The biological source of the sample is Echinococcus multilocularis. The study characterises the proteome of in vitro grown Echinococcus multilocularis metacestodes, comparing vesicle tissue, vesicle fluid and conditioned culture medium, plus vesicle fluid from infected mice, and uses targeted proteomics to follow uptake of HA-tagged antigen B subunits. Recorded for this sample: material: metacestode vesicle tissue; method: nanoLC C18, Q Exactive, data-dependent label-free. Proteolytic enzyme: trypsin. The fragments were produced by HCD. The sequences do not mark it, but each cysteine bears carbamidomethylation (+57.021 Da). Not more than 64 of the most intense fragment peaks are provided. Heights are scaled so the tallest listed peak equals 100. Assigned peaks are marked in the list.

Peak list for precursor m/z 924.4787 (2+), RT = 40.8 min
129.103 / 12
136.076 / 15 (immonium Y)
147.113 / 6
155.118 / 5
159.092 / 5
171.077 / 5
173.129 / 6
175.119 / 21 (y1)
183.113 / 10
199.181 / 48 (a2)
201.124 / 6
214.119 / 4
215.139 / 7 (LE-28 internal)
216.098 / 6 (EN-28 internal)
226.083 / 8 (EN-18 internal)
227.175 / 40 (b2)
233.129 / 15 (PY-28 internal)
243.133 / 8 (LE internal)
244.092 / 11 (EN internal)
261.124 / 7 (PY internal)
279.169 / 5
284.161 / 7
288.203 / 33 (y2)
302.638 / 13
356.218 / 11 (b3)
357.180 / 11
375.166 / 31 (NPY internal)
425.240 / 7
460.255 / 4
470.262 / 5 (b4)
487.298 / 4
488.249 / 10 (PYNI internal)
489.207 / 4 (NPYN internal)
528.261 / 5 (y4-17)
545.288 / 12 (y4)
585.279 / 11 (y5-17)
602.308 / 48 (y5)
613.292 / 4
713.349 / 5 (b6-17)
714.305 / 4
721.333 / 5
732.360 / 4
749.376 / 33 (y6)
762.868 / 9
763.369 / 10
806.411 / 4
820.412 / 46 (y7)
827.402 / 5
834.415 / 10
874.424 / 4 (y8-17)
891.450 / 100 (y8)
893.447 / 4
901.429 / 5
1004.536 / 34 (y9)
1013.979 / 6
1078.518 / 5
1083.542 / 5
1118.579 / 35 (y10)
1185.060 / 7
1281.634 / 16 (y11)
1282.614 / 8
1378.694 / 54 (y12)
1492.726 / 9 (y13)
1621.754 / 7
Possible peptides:
1. ILENPYNIAAFGPCLR 0.99
Modified residues: only the fixed ones | Share of listed intensity explained: 76% | Backbone bonds with an ion: 13 of 15 | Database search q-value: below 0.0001 | Order taken from the database: P13-C14